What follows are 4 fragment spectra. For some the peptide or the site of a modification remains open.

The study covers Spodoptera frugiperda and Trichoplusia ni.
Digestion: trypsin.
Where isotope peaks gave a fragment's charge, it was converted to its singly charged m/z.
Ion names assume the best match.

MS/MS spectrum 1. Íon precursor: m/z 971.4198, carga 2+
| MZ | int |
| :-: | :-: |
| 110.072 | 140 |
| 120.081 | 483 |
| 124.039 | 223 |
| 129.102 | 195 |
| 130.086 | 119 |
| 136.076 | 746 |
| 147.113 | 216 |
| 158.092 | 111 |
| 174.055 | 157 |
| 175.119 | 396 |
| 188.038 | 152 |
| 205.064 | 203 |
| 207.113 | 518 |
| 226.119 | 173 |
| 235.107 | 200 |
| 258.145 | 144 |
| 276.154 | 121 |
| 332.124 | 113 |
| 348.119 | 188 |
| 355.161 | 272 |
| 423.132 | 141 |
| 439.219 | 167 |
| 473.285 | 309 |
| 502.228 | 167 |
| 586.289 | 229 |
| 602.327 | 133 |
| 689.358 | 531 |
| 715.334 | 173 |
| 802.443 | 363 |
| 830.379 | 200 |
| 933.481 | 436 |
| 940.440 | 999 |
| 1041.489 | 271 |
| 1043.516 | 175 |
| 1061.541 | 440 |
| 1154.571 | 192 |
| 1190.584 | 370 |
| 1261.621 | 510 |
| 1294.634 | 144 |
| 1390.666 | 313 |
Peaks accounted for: 175.119 = y1 +R | 473.285 = y4 +AQV | 602.327 = y5 +E | 689.358 = y6 +S | 802.443 = y7 +L | 933.481 = y8 +M | 1061.541 = y9 +Q | 1190.584 = y10 +E | 1261.621 = y11 +A | 1390.666 = y12 +E | 205.064 = b2 +GM(ox) | 423.132 = b3 +W(diox) | 158.092 = y1-17
Best match: GM(ox)W(diox)EEAEQMLSEAQVR
Probability: 0.90
Bond coverage: 12 of 15
Precursor neutral mass: 1940.825 Da

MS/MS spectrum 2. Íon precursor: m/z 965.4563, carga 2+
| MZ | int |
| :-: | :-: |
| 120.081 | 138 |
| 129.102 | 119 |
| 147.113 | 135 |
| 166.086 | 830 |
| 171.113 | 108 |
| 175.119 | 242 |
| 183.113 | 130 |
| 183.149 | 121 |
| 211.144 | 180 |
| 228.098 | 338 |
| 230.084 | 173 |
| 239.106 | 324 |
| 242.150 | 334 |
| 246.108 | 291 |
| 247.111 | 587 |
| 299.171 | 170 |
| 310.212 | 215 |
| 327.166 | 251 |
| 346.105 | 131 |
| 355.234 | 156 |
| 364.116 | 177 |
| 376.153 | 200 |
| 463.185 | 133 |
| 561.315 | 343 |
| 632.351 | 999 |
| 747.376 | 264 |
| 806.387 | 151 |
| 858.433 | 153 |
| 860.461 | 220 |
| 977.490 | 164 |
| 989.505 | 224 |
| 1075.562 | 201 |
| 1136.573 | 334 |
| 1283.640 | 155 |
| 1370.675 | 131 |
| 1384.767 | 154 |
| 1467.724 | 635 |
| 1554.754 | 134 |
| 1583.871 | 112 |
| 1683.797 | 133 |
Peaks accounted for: 175.119 = y1 +R | 561.315 = y4 +PVW(kyn) | 632.351 = y5 +A | 747.376 = y6 +D | 860.461 = y7 +L | 989.505 = y8 +E | 1136.573 = y9 +F | 1283.640 = y10 +F | 1370.675 = y11 +S | 1467.724 = y12 +P | 1554.754 = y13 +S | 1683.797 = y14 +E | 247.111 = b2 +VM(ox) | 376.153 = b3 +E | 463.185 = b4 +S | 183.113 = b2-64 | 346.105 = int. M(ox)ES-18 | 364.116 = int. M(ox)ES | 120.081 = imm. F
Best match: VM(ox)ESPSFFELDAPVW(kyn)R
Probability: 0.85
Bond coverage: 12 of 15
From protein: Pyruvate dehydrogenase E1 component subunit beta (LOC118269912, A0A9R0D5X8)
Precursor neutral mass: 1928.898 Da

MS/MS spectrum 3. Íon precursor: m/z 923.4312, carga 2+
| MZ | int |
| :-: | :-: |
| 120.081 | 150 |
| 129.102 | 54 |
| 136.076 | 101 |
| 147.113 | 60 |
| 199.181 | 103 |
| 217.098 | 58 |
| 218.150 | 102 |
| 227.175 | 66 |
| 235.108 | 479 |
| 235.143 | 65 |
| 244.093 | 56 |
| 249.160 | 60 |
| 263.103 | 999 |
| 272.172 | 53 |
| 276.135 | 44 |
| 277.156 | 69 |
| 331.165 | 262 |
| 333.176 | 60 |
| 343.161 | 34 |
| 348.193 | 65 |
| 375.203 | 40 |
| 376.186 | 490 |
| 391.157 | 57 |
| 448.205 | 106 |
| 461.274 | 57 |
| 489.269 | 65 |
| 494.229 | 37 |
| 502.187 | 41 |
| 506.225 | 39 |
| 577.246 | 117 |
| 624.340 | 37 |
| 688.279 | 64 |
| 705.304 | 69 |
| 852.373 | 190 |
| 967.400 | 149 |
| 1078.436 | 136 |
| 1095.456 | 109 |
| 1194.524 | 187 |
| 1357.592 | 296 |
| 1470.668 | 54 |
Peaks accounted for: 147.113 = y1 +K | 218.150 = y2 +A | 333.176 = y3 +D | 448.205 = y4 +D | 577.246 = y5 +E | 705.304 = y6 +Q | 852.373 = y7 +F | 967.400 = y8 +D | 1095.456 = y9 +Q | 1194.524 = y10 +V | 1357.592 = y11 +Y | 1470.668 = y12 +I | 263.103 = b2 +N(deam)F | 376.186 = b3 +L | 489.269 = b4 +I | 129.102 = y1-18 | 688.279 = y6-17 | 1078.436 = y9-17 | 235.108 = a2 | 348.193 = a3 | 461.274 = a4 | 199.181 = int. LI-28 | 227.175 = int. LI | 244.093 = int. QD | 249.160 = int. IY-28 | 276.135 = int. FQ | 277.156 = int. IY | 343.161 = int. VQD | 506.225 = int. YVQD | 120.081 = imm. F | 136.076 = imm. Y
Best match: N(deam)FLIYVQDFQEDDAK
Probability: 0.98
Bond coverage: 13 of 14
Precursor neutral mass: 1844.848 Da

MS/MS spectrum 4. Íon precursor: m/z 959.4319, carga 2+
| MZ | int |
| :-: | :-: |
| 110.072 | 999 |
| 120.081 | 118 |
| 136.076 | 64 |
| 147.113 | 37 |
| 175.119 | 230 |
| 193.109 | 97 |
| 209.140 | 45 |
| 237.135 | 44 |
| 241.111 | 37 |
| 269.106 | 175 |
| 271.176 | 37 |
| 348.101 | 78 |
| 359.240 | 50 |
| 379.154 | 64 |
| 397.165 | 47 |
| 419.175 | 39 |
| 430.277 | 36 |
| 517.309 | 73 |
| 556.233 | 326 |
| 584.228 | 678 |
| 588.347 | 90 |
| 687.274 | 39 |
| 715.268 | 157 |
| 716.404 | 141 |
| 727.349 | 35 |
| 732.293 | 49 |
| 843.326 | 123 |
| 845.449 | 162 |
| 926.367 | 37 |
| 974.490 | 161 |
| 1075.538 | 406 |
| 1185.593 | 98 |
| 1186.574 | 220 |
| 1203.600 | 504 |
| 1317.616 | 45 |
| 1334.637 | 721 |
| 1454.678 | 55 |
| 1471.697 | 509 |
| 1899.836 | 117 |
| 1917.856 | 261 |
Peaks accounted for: 175.119 = y1 +R | 359.240 = y3 +AI | 430.277 = y4 +A | 517.309 = y5 +S | 588.347 = y6 +A | 716.404 = y7 +Q | 845.449 = y8 +E | 974.490 = y9 +E | 1075.538 = y10 +T | 1203.600 = y11 +Q | 1334.637 = y12 +M | 1471.697 = y13 +H | 348.101 = b3 +C(pyrocam)GF | 584.228 = b5 +VH | 715.268 = b6 +M | 843.326 = b7 +Q | 271.176 = y2-17 | 1185.593 = y11-18 | 1186.574 = y11-17 | 1317.616 = y12-17 | 1454.678 = y13-17 | 727.349 = y13-18^2 | 926.367 = b8-18 | 556.233 = a5 | 687.274 = a6 | 1917.856 = prec | 209.140 = int. VH-28 | 237.135 = int. VH | 241.111 = int. HM-28 | 269.106 = int. HM | 397.165 = int. HMQ | 110.072 = imm. H | 120.081 = imm. F
Best match: C(pyrocam)GFVHMQTEEQASAAIR
Probability: 0.70
Precursor neutral mass: 1916.849 Da